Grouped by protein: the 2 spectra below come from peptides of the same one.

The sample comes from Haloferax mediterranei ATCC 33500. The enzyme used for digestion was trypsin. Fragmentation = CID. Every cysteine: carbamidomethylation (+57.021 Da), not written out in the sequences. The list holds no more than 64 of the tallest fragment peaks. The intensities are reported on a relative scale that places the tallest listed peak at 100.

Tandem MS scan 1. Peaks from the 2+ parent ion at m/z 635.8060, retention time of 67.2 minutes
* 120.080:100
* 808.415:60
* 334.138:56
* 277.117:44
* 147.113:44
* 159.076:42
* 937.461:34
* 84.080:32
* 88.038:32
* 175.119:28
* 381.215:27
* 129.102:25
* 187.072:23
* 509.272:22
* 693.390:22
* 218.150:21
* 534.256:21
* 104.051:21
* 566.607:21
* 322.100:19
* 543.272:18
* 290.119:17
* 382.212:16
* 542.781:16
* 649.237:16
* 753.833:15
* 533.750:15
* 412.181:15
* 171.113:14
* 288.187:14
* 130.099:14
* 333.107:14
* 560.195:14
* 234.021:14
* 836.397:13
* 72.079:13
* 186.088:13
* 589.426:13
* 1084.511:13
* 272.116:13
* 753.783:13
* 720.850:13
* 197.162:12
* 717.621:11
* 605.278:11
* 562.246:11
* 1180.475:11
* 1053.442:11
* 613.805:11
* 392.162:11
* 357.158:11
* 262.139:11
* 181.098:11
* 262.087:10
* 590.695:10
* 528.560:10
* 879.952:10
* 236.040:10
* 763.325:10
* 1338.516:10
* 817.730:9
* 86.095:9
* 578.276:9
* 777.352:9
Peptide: DAFEDALQYAK
Probability correct: 0.99
Assignments: 147.113: y1; 218.150: y2; 381.215: y3; 509.272: y4; 693.390: y6; 808.415: y7; 937.461: y8; 1084.511: y9; 578.276: y10^2; 187.072: b2; 334.138: b3; 649.237: b6; 1053.442: b9; 129.102: y1-H2O; 534.256: y9-NH3^2; 560.195: b5-H2O; 88.038: a1; 159.076: a2; 277.117: int. FE; 84.080: Imm-K-NH3; 86.095: Imm-L/I; 120.080: Imm-F

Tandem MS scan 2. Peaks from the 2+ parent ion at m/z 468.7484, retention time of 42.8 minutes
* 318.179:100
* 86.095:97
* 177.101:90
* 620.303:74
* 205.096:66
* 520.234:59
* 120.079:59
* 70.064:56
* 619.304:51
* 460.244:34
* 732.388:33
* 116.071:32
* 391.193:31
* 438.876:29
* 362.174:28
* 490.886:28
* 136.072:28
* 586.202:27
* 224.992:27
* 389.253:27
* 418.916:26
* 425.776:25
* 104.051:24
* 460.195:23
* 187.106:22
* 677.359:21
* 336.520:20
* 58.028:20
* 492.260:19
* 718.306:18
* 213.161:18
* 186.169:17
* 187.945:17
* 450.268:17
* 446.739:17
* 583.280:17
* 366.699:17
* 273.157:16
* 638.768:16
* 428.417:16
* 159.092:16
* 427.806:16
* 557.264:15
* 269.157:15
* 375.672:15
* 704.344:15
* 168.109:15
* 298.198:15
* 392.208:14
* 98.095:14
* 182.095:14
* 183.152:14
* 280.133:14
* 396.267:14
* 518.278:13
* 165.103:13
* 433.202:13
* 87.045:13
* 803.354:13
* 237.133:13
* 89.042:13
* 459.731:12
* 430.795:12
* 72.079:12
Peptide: GFLVETDR
Probability correct: 0.90
Assignments: 391.193: y3; 520.234: y4; 619.304: y5; 732.388: y6; 366.699: y6^2; 205.096: b2; 318.179: b3; 177.101: a2; 459.731: precursor-H2O^2; 72.079: Imm-V; 86.095: Imm-L/I; 120.079: Imm-F

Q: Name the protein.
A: glutaryl-CoA dehydrogenase (ETF) (acd_1, I3R142).

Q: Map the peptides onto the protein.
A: GFLVETDR (187-194), DAFEDALQYAK (259-269).

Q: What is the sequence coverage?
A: The peptides cover 19 of the 387 residues, i.e. 5%.